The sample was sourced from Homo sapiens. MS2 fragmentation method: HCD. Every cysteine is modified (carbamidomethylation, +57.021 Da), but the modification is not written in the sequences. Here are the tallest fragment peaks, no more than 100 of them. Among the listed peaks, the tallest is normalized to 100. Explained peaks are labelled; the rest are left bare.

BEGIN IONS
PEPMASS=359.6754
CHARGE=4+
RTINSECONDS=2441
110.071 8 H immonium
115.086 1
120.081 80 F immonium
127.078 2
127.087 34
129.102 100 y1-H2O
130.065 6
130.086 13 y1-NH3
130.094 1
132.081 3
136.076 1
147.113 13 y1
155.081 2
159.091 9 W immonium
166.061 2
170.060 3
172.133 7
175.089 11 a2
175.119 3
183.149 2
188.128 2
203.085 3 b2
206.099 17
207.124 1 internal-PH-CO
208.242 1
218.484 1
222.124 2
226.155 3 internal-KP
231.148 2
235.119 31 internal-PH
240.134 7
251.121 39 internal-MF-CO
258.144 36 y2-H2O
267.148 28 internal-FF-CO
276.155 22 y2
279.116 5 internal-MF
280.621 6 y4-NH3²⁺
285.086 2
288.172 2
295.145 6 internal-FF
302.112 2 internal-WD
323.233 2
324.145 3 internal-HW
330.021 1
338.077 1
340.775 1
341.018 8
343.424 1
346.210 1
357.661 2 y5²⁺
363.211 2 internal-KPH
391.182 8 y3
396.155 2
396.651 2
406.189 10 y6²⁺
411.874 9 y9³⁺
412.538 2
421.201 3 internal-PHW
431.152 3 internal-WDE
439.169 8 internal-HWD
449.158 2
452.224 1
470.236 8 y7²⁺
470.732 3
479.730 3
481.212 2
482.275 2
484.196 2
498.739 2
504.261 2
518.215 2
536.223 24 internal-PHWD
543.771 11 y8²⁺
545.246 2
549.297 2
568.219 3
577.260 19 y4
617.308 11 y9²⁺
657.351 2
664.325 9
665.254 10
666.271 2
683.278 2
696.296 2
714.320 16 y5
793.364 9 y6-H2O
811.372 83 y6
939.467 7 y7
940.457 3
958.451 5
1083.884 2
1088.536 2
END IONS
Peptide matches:
- AMFFKPHWDEK - firm, 99%
Backbone bonds with an ion: 9 of 10; Species: Homo sapiens; Order taken from the database: A1-M2